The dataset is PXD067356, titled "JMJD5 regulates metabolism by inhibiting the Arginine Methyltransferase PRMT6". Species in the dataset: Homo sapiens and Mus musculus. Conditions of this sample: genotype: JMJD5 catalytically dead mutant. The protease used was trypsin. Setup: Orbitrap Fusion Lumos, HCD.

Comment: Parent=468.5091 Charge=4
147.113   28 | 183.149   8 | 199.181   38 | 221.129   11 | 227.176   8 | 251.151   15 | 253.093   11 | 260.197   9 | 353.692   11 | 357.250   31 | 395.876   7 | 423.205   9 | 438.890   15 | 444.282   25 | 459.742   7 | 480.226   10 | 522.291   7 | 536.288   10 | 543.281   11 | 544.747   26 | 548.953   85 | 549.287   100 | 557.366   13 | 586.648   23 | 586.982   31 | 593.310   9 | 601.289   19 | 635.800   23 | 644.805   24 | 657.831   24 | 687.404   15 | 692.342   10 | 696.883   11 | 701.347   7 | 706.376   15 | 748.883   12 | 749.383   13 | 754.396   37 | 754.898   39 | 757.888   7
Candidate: ILHDADRIHNELSPLK
Estimated confidence: very high, 99%
Chemical formula: C82H135N25O25
Theoretical neutral mass: 1870.0061 Da
Precursor error: +0.6 ppm
Intensity explained: 74%
Bond coverage: 11 of 15
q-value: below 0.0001
Taxon: Homo sapiens
Matched peaks: 147.113 is y1 +K | 260.197 is y2 +L | 357.250 is y3 +P | 444.282 is y4 +S | 557.366 is y5 +L | 696.883 is y12^2+ | 754.396 is y13^2+ +D | 548.953 is y14^3+ +H | 586.648 is y15^3+ +L | 227.176 is b2 +IL | 536.288 is b9^2+ | 593.310 is b10^2+ +N | 395.876 is b10^3+ | 657.831 is b11^2+ +E | 438.890 is b11^3+ | 757.888 is b13^2+ +LS | 748.883 is b13-H2O^2+ | 749.383 is b13-NH3^2+ | 199.181 is a2 | 251.151 is LH internal | 253.093 is HD internal | 549.287 is y14^3+ M+1 | 586.982 is y15^3+ M+1 | 754.898 is y13^2+ M+1